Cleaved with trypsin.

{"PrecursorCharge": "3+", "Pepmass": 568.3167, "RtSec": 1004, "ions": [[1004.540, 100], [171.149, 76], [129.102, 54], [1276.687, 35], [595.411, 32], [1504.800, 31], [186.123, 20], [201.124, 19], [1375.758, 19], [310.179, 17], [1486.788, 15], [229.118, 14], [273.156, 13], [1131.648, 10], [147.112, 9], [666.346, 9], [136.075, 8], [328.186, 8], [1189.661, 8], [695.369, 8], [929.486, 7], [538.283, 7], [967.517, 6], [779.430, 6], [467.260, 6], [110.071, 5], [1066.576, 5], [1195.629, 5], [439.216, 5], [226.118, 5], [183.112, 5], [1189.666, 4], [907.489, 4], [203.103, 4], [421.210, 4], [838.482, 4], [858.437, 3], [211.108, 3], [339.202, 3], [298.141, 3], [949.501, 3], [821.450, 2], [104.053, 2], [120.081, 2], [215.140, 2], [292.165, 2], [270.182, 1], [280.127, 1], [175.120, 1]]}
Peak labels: 147.11 = y1, 310.18 = y2, 439.22 = y3, 538.28 = y4, 666.35 = y5, 779.43 = y6, 907.49 = y7, 1004.54 = y8, 1189.66 = y10, 1276.69 = y11, 1375.76 = y12, 328.19 = b3, 129.10 = y1-H2O, 292.17 = y2-H2O, 421.21 = y3-H2O, 211.11 = y3-H2O^2, 273.16 = internal-SGK, 339.20 = internal-PQI, 467.26 = internal-PQIQ, 695.37 = internal-PQIQVE, 136.08 = Y immonium
Best hit: VIDVSGKPQIQVEYK - moderate or VVEVSGKPQIQVEYK - very low
Different peptides fit this precursor.
Measured neutral mass: 1701.928 Da